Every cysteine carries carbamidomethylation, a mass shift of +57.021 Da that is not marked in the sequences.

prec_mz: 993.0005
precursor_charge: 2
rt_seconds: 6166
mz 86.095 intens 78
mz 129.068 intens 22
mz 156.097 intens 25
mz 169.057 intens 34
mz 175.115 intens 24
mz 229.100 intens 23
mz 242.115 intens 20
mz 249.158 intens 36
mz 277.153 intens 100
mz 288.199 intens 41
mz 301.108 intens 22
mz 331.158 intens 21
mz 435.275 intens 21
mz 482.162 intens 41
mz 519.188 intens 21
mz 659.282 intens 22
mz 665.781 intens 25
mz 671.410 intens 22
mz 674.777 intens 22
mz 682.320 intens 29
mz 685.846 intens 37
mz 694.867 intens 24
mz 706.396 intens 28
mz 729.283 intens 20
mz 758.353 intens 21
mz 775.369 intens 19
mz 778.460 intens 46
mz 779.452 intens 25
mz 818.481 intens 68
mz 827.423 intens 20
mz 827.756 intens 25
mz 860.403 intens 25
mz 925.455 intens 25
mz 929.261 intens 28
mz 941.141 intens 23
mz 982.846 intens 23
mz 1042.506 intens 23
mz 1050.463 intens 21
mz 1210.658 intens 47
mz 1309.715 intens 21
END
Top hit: EGNFDIVGNNFPVFFIR 0.60; EGNFDLVGNNFPVFFIR 0.30
Precursor neutral mass: 1983.986 Da
Peaks accounted for under the best match: y2+ +IR at 288.199 | y3+ +F at 435.275 | y6+ +PVF at 778.460 | y10+ at 1210.658 | y11+ +V at 1309.715 | b3+ +EGN at 301.108 | b7+ at 775.369 | b6-NH3+ at 659.282 | b7-NH3+ at 758.353 | Imm-L/I at 86.095

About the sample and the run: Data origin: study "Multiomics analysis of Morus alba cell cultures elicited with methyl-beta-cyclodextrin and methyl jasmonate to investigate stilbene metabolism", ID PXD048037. The sample derives from Morus alba. Experimental condition: material: suspension culture cells; extract: total protein, phenol extraction, tryptic digest; time: 24 h. Digest: trypsin. These are CID spectra acquired on 6550 iFunnel Q-TOF LC/MS.